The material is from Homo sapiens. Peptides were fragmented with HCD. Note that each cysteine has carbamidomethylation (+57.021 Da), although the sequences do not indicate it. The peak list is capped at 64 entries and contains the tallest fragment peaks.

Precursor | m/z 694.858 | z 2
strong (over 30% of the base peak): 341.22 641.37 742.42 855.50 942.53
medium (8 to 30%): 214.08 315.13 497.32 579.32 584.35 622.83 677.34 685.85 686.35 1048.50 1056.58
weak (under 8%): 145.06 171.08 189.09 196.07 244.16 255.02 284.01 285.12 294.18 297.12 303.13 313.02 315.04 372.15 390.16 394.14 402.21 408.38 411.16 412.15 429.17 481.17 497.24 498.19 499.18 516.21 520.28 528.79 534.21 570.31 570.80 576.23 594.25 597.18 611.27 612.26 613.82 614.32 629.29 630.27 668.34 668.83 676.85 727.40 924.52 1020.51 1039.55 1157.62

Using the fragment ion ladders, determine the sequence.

The precursor's neutral mass is 1387.701 Da, given m/z 694.858 and charge 2+.

The y-ion series, read from the C-terminus, with a start of 19.018 (water plus a proton):
y2 244.16: +225.14 = perhaps K + P (order unknown)
y3 341.22: +97.06 = P
y4 497.32: +156.10 = R
y5 584.35: +87.03 = S
y6 641.37: +57.02 = G
y7 742.42: +101.05 = T
y8 855.50: +113.08 = L/I
y9 942.53: +87.03 = S
y10 1056.58: +114.05 = N
y11 1157.62: +101.04 = T
MH+ minus the last y ion: 231.09 = a gap, not read here

b ions in order from the N-terminus, measured from a proton (1.007):
b2 145.06: +144.05 = perhaps G + S (order unknown)
b? 534.21: +389.15 = a gap, not read here
b? 1048.50: +514.29 = a gap, not read here
Remaining mass between the last b ion and MH+ - H2O: 322.20 = a gap, not read here

Given the precursor mass, the b ion at 145.06 and the y ion at 1157.62 break bonds that are 87.04 apart: S

What the steps support is <144.05>STNSLTGSRP<225.14>; they leave the rest open. L = Leu or Ile.

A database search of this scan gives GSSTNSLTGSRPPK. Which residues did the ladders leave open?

144.05 Da is GS, whose residues add up to 144.053.
225.14 Da is PK, whose residues add up to 225.148.
Its calculated mass is 1387.706 Da, and the precursor gives 1387.701.

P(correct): 0.99
Annotated peaks:
742.42: y7
641.37: y6
855.50: y8
942.53: y9
341.22: y3
686.35: parent-NH3^2
1056.58: y10
685.85: parent-H2O^2
1048.50: b11
579.32: y11^2
315.13: b4-H2O
584.35: y5
497.32: y4
622.83: y12^2
214.08: b3-H2O
614.32: y12-NH3^2
528.79: y10^2
1039.55: y10-NH3
429.17: b5-H2O
402.21: int TGSR
244.16: y2
534.21: b6
629.29: b7-H2O
570.80: y11-NH3^2
285.12: int STN-H2O
924.52: y9-H2O
145.06: b2
516.21: b6-H2O
630.27: b7-NH3
303.13: int STN
189.09: int ST
1157.62: y11
570.31: y11-H2O^2
1020.51: a11
171.08: int ST-H2O
390.16: int SSTN